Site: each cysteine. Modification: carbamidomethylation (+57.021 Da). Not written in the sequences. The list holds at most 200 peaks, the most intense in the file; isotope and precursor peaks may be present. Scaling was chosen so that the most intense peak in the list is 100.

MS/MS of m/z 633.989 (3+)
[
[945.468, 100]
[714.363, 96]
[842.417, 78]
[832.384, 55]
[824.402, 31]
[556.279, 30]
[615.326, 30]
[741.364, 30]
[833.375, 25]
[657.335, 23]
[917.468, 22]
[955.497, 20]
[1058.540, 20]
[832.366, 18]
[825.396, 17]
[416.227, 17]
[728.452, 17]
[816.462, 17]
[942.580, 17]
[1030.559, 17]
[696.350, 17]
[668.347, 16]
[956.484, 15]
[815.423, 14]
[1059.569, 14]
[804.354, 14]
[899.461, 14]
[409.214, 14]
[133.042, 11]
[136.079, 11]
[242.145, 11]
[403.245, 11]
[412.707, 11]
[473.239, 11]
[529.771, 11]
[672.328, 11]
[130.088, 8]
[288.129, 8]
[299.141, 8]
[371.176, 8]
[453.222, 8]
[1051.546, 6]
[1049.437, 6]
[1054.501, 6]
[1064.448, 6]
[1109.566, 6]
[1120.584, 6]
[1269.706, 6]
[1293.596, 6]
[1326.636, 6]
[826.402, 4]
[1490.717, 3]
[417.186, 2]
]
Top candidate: VRFPDGCLLQGTFYAR
Est. probability: 0.99
Alternative assignments: none
Mods: only the fixed ones
Molecular formula: C86H130N24O23S
Intensity explained: 62%
Backbone bonds with an ion: 9 of 15
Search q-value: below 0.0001
Peaks accounted for: 133.042 [immonium C(cam)] | 136.079 [immonium Y] | 403.245 [b3] | 409.214 [y3] | 412.707 [y7-H2O++] | 473.239 [b8++] | 529.771 [b9++] | 556.279 [y4] | 615.326 [b5] | 657.335 [y5] | 696.350 [y6-H2O] | 714.363 [y6] | 824.402 [y7-H2O] | 832.384 [b7] | 842.417 [y7] | 917.468 [a8] | 945.468 [b8] | 955.497 [y8] | 1051.546 [y9-NH3] | 1058.540 [b9] | 1326.636 [b12-H2O]

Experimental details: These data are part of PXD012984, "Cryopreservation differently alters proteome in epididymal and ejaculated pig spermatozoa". The sample was taken from Sus scrofa domesticus. Sample conditions: material: spermatozoa. Proteolysis was carried out with trypsin. Tandem mass spectra were obtained on TripleTOF 5600.